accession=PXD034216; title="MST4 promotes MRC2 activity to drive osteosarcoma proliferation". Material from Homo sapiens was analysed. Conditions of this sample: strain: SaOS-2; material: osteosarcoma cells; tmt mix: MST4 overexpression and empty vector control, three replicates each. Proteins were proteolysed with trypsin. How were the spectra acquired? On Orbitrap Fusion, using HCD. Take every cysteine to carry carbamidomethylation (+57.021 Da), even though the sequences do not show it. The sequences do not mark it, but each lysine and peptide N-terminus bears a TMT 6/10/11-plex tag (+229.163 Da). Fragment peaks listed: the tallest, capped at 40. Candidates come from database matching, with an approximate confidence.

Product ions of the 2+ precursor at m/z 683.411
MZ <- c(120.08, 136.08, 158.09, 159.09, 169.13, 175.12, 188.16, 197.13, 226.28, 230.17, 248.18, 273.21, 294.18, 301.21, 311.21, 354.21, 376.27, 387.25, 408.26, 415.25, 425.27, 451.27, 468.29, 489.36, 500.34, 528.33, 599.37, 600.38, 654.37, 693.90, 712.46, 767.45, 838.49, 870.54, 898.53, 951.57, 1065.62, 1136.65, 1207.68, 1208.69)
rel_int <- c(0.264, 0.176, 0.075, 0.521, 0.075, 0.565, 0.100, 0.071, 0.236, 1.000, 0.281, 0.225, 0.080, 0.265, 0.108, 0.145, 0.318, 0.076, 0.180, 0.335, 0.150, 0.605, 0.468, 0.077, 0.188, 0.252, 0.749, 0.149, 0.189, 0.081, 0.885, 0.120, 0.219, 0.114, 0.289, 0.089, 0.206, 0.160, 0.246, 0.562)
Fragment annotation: 158.09 [y1-17] | 159.09 [Imm-W] | 169.13 [internal-PV-28] | 175.12 [y1] | 197.13 [internal-PV] | 230.17 [tag ion] | 273.21 [a1] | 294.18 [internal-PPV] | 301.21 [b1] | 354.21 [y3-17] | 387.25 [a2] | 415.25 [b2] | 451.27 [y4-17] | 468.29 [y4] | 500.34 [a3] | 528.33 [b3] | 599.37 [b4] | 654.37 [y5] | 712.46 [b5] | 767.45 [y6] | 838.49 [y7] | 870.54 [a6] | 898.53 [b6] | 951.57 [y8] | 1065.62 [y9]
Assignment: ANIALWPPVR (99%)
Modified residues: only the fixed ones
Molecular formula: C62[13C]4H105N16[15N]O14
Explained intensity: 72%